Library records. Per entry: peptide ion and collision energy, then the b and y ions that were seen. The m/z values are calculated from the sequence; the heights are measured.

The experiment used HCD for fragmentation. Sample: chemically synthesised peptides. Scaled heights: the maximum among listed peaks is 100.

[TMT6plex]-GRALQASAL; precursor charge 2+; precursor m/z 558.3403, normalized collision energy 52
{132.102, 100} <y1>
{203.139, 38} <y2>
{287.192, 27} <b1>
{314.211, 24} <b4^2+>
{361.208, 3} <y4>
{378.240, 70} <b5^2+>
{413.758, 11} <b6^2+>
{443.293, 51} <b2>
{457.274, 5} <b7^2+>
{514.330, 11} <b3>
{627.414, 32} <b4>
{755.473, 14} <b5>

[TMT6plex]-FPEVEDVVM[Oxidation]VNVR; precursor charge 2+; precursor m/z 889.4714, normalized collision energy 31
{175.119, 14} <y1>
{377.239, 100} <b1>
{603.334, 14} <b3>
{702.402, 7} <b4>
{831.445, 7} <b5>
{832.471, 14} <y7>
{946.472, 29} <b6>
{947.498, 7} <y8>
{1045.540, 7} <b7>
{1144.609, 7} <b8>
{1401.704, 50} <y12>

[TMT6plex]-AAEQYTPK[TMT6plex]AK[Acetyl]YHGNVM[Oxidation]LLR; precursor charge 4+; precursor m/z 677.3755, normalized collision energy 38
{175.119, 44} <y1>
{288.203, 7} <y2>
{301.207, 14} <b1>
{372.244, 24} <b2>
{401.287, 11} <y3>
{478.261, 15} <y8^2+>
{501.287, 49} <b3>
{548.323, 5} <y4>
{605.348, 4} <y13^3+>
{629.346, 100} <b4>
{630.349, 38} <b12^3+>
{647.391, 4} <y5>
{649.356, 18} <b13^3+>
{674.387, 25} <b8^2+>
{687.370, 34} <b14^3+>
{709.906, 33} <b9^2+>
{720.393, 16} <b15^3+>
{761.434, 7} <y6>
{769.405, 12} <b16^3+>
{792.409, 37} <b5>
{794.959, 68} <b10^2+>
{807.100, 5} <b17^3+>
{818.455, 30} <y7>
{876.490, 59} <b11^2+>
{893.457, 26} <b6>
{907.519, 16} <y13^2+>
{955.514, 9} <y8>
{1118.578, 5} <y9>

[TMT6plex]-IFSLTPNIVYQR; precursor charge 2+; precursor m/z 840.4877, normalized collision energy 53
{175.119, 60} <y1>
{303.178, 18} <y2>
{343.254, 100} <b1>
{466.241, 8} <y3>
{490.323, 54} <b2>
{565.309, 5} <y4>
{577.355, 69} <b3>
{678.393, 2} <y5>
{690.439, 25} <b4>
{791.486, 16} <b5>
{889.489, 3} <y7>
{1002.582, 2} <b7>

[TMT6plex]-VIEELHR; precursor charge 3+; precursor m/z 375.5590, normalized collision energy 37
{156.593, 14} <y2^2+>
{175.119, 85} <y1>
{213.135, 4} <y3^2+>
{312.178, 42} <y2>
{329.239, 100} <b1>
{425.262, 25} <y3>
{442.323, 51} <b2>
{554.305, 15} <y4>
{571.365, 37} <b3>
{683.347, 7} <y5>
{700.408, 12} <b4>
{796.431, 2} <y6>

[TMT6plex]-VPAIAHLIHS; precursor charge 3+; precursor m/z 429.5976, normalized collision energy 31
{106.050, 6} <y1>
{243.109, 23} <y2>
{303.672, 23} <y5^2+>
{329.239, 44} <b1>
{339.190, 13} <y6^2+>
{356.193, 12} <y3>
{409.758, 63} <b6^2+>
{426.291, 3} <b2>
{466.300, 55} <b7^2+>
{469.277, 12} <y4>
{479.777, 3} <y9^2+>
{497.328, 100} <b3>
{522.842, 18} <b8^2+>
{591.371, 2} <b9^2+>
{606.336, 17} <y5>
{610.413, 36} <b4>
{677.373, 12} <y6>
{681.450, 36} <b5>
{790.457, 2} <y7>

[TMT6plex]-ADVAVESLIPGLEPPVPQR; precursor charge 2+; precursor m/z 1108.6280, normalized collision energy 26
{175.119, 4} <y1>
{301.207, 7} <b1>
{400.230, 13} <y3>
{416.234, 38} <b2>
{515.303, 22} <b3>
{586.340, 31} <b4>
{596.352, 2} <y5>
{685.408, 28} <b5>
{693.404, 89} <y6>
{814.451, 27} <b6>
{822.447, 6} <y7>
{901.483, 24} <b7>
{935.531, 2} <y8>
{992.552, 4} <y9>
{1014.567, 38} <b8>
{1089.605, 100} <y10>
{1127.651, 83} <b9>
{1202.689, 18} <y11>
{1281.725, 1} <b11>
{1315.773, 8} <y12>
{1394.809, 3} <b12>
{1402.805, 21} <y13>
{1523.852, 15} <b13>
{1531.848, 22} <y14>
{1630.916, 13} <y15>
{1701.953, 16} <y16>
{1801.022, 12} <y17>
{1817.026, 1} <b16>
{1916.049, 4} <y18>

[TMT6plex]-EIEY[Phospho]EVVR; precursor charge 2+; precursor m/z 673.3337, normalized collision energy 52
{175.119, 100} <y1>
{274.187, 20} <y2>
{359.213, 94} <b1>
{373.256, 16} <y3>
{472.297, 42} <b2>
{502.298, 5} <y4>
{601.339, 86} <b3>
{745.328, 3} <y5>
{844.369, 13} <b4>
{973.412, 5} <b5>

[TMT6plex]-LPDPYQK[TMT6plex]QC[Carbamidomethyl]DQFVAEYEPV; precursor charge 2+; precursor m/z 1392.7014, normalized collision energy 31
{118.086, 2} <y1>
{215.139, 20} <y2>
{343.254, 38} <b1>
{440.307, 2} <b2>
{555.334, 100} <b3>
{794.932, 3} <b9^2+>
{815.450, 3} <b5>
{852.445, 33} <b10^2+>
{916.474, 11} <b11^2+>
{943.509, 4} <b6>
{990.008, 27} <b12^2+>
{1039.543, 50} <b13^2+>
{1075.061, 30} <b14^2+>
{1139.583, 50} <b15^2+>
{1221.114, 32} <b16^2+>
{1285.635, 89} <b17^2+>
{1334.162, 3} <b18^2+>
{1428.825, 3} <b8>
{1703.883, 3} <b10>

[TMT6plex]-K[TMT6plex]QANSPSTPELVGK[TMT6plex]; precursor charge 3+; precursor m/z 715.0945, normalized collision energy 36
{294.218, 4} <b1^2+>
{358.247, 7} <b2^2+>
{376.276, 15} <y1>
{393.766, 10} <b3^2+>
{433.297, 100} <y2>
{436.276, 14} <y6^2+>
{450.787, 37} <b4^2+>
{486.800, 3} <y7^2+>
{494.303, 61} <b5^2+>
{532.366, 60} <y3>
{542.829, 5} <b6^2+>
{578.842, 3} <y9^2+>
{586.345, 49} <b7^2+>
{587.428, 7} <b1>
{622.358, 4} <y10^2+>
{636.869, 48} <b8^2+>
{645.450, 37} <y4>
{749.917, 23} <b10^2+>
{774.492, 12} <y5>
{786.524, 4} <b3>
{806.459, 7} <b11^2+>
{855.993, 3} <b12^2+>
{871.545, 54} <y6>
{900.567, 10} <b4>
{972.593, 5} <y7>
{987.599, 11} <b5>
{1059.625, 3} <y8>
{1156.677, 5} <y9>
{1171.684, 3} <b7>
{1243.710, 1} <y10>
{1272.731, 4} <b8>

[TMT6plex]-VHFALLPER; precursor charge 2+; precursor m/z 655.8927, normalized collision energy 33
{175.119, 78} <y1>
{329.239, 100} <b1>
{342.705, 33} <b4^2+>
{399.247, 22} <b5^2+>
{401.214, 33} <y3>
{466.298, 44} <b2>
{491.777, 33} <y8^2+>
{514.298, 11} <y4>
{613.366, 22} <b3>
{627.382, 22} <y5>
{684.403, 33} <b4>
{698.420, 33} <y6>
{797.487, 56} <b5>
{845.488, 56} <y7>
{910.571, 56} <b6>
{982.547, 89} <y8>
{1136.667, 22} <b8>